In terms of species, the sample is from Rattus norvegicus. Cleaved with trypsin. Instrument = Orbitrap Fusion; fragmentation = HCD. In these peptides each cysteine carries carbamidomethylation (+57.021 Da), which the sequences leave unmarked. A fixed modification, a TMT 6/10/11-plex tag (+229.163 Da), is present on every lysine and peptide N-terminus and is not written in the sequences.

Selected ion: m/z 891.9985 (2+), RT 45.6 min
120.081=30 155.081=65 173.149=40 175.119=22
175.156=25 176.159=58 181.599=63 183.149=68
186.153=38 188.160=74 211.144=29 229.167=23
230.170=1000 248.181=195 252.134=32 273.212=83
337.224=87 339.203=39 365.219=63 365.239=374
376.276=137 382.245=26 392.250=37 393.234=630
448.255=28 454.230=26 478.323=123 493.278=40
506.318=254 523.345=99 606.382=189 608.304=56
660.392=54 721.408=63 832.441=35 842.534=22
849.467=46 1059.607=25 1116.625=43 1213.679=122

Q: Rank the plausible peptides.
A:
- YLPGPLQDM[Oxidation]FK (prob. 98%)

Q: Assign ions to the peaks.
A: y1 = 376.28, y2 = 523.35, b1 = 393.23, b2 = 506.32, b4 = 660.39, y3-CH4SO = 606.38, y4-CH4SO = 721.41, y5-CH4SO = 849.47, y7-CH4SO = 1059.61, y8-CH4SO = 1116.63, y9-CH4SO = 1213.68, a1 = 365.24, a2 = 478.32, internal PGP = 252.13, internal PLQ = 339.20, internal LPGP = 365.22, internal PLQD = 454.23, internal PGPLQ = 493.28, internal PGPLQD = 608.30, imm F = 120.08, whole tag = 230.17

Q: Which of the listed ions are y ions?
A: y1 and y2.

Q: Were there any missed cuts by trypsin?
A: No, none.